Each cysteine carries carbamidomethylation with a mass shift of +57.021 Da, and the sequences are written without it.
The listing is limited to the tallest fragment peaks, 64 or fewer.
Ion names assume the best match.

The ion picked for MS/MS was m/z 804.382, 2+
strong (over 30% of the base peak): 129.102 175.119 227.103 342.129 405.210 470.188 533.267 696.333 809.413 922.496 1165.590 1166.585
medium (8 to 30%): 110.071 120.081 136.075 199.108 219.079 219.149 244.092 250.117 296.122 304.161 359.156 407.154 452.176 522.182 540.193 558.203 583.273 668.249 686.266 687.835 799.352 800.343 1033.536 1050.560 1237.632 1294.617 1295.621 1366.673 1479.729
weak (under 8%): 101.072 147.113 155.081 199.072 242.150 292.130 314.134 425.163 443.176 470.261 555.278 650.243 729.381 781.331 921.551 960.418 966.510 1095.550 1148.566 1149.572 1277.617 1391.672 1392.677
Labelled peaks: 175.12: y1 | 304.16: y2 | 405.21: y3 | 533.27: y4 | 696.33: y5 | 809.41: y6 | 922.50: y7 | 1050.56: y8 | 1165.59: y9 | 1294.62: y10 | 1391.67: y11 | 314.13: b3 | 443.18: b4 | 558.20: b5 | 686.27: b6 | 799.35: b7 | 1033.54: y8-NH3 | 1148.57: y9-NH3 | 1277.62: y10-NH3 | 687.84: y11-NH3^2 | 199.07: b2-H2O | 296.12: b3-H2O | 425.16: b4-H2O | 540.19: b5-H2O | 668.25: b6-H2O | 781.33: b7-H2O | 199.11: internal TP | 227.10: internal PE | 242.15: internal QI | 244.09: internal DQ | 292.13: internal YQ | 342.13: internal PED | 359.16: internal QTE | 470.19: internal PEDQ | 470.26: internal DQIL | 583.27: internal PEDQI | 101.07: Q immonium | 136.08: Y immonium | 1149.57: y9-NH3 M+1 | 1166.59: y9 M+1 | 1295.62: y10 M+1 | 1392.68: y11 M+1
Peptide candidates:
- [Formyl]-STPEDQILYQTER (0.65)
- S[Formyl]TPEDQILYQTER (0.15)
- ST[Formyl]PEDQILYQTER (0.10)
Positional isomers that this scan does not fully resolve.
Protein's organism: Mus musculus
Neutral mass: 1606.749 Da

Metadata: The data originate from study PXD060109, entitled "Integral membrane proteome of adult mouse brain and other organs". Derived from Mus musculus. Sample details: genotype: wild type; material: spleen; extract: integral membrane fraction (carbonate-extracted); time: adult. Protein cleavage by trypsin.